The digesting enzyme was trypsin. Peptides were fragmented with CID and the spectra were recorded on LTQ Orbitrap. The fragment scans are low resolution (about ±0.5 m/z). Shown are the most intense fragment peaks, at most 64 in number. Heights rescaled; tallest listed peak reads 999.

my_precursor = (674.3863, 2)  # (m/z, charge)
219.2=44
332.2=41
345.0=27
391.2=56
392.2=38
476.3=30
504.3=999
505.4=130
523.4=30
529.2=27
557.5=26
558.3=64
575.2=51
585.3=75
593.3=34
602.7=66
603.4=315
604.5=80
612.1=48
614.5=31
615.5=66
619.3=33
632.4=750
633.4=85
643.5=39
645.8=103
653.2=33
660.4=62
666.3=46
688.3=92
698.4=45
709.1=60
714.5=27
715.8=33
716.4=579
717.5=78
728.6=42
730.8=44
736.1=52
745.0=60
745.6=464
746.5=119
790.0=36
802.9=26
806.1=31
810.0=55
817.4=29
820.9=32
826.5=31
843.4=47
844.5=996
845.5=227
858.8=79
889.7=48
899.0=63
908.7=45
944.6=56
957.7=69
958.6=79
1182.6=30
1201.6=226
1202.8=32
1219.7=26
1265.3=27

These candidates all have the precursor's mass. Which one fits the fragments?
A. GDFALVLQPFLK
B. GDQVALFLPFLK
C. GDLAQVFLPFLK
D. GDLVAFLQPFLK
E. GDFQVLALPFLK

The peptide is GDFALVLQPFLK (A). Matched b and y ion counts: 10 for A, 4 for B, 4 for C, 8 for D and 7 for E.

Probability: 99%
Interpreted peaks: 632.4 -> y5, 745.6 -> y6, 957.7 -> y8, 645.8 -> y11++, 391.2 -> b4, 603.4 -> b6, 716.4 -> b7, 1201.6 -> b11, 614.5 -> y5-H2O, 585.3 -> b6-H2O, 698.4 -> b7-H2O, 476.3 -> a5, 504.3 -> y4 or b5, 844.5 -> y7 or b8, 604.5 -> b6 isotope, 633.4 -> y5 isotope, 717.5 -> b7 isotope, 746.5 -> y6 isotope